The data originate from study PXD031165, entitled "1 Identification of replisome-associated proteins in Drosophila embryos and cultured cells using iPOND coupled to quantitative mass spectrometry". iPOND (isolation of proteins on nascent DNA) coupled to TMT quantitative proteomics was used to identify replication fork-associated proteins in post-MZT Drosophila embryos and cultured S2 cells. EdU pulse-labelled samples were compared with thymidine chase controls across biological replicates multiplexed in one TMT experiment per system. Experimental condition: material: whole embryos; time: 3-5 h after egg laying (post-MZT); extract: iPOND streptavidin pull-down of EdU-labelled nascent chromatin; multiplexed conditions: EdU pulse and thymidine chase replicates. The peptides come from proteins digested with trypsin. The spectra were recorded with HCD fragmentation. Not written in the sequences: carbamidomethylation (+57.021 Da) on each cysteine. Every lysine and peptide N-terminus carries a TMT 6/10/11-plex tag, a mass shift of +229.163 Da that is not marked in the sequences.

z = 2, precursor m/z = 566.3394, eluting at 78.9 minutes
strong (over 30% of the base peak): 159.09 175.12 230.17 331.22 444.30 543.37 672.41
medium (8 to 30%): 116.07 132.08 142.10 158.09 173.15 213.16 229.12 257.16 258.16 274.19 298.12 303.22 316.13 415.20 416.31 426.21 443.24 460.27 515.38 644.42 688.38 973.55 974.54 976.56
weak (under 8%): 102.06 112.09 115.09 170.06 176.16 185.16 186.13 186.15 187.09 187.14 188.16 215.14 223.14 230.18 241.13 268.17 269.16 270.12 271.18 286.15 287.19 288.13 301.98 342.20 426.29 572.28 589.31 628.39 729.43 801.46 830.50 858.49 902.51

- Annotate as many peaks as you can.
  y_1 +R at 175.12; y_2 +V at 274.19; y_3 +W at 460.27; y_4 +E at 589.31; y_5 +V at 688.38; y_6 +I at 801.46; b_1 +T at 331.22; b_2 +I at 444.30; b_3 +V at 543.37; b_4 +E at 672.41; b_5 +W at 858.49; y_1-NH3 at 158.09; y_2-NH3 at 257.16; y_3-NH3 at 443.24; y_4-NH3 at 572.28; y_4-H2O^2+ at 286.15; b_2-H2O at 426.29; a_1 at 303.22; a_2 at 416.31; a_3 at 515.38; a_4 at 644.42; a_5 at 830.50; internal-IV-CO at 185.16; internal-IV at 213.16; internal-VE at 229.12; internal-EW-CO at 288.13; internal-EW-H2O at 298.12; internal-EW at 316.13; internal-IVE at 342.20; internal-VEW at 415.20; imm(E) at 102.06; imm(R-NH3) at 112.09; imm(W) at 159.09; tag ion at 230.17

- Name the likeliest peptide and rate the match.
  TIVEWVR (near certain, 99%)

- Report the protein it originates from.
  DNA polymerase epsilon catalytic subunit 1 (PolE1, Q9VCN1), residues 1264 to 1270; number of other genes with the same peptide: 1.